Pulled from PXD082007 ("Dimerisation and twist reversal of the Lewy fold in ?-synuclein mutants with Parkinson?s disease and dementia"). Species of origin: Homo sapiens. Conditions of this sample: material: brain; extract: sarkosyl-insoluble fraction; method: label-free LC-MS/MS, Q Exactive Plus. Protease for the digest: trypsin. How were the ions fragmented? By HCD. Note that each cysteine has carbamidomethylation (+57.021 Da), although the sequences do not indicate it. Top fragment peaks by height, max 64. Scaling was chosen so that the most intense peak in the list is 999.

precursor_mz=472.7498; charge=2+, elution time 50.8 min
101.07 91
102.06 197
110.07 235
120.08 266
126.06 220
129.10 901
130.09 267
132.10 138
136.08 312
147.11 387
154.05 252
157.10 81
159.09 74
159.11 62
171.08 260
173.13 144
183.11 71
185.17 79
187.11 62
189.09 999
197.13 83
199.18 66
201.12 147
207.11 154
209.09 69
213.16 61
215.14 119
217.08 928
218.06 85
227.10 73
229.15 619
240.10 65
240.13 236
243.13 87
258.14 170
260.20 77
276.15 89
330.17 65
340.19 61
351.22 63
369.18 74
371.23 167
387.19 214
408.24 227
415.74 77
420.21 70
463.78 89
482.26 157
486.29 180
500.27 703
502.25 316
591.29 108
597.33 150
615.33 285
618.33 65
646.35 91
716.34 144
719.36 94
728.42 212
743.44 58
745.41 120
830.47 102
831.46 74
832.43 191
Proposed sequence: SELEKEPL
Match confidence: 0.98
PTMs: none | Calculated mass: 943.4862 Da | Mass error: -1.2 ppm | Intensity explained: 41% | Bonds covered: 5 of 7 | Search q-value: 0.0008 | Protein match: Pleckstrin homology domain-containing family A member 1 (PLEKHA1, Q9HB21) | Position in protein: 225-232 | Precursor neutral mass: 943.485 Da | Stretches of unproven order: S1-E2, K5-E6
Assignments: 132.10: y1, 229.15: y2, 486.29: y4, 615.33: y5, 728.42: y6, 217.08: b2, 330.17: b3, 716.34: b6, 340.19: y3-H2O, 597.33: y5-H2O, 189.09: a2, 369.18: int EKE-H2O, 371.23: int LEK, 387.19: int EKE, 500.27: int ELEK, 102.06: immonium E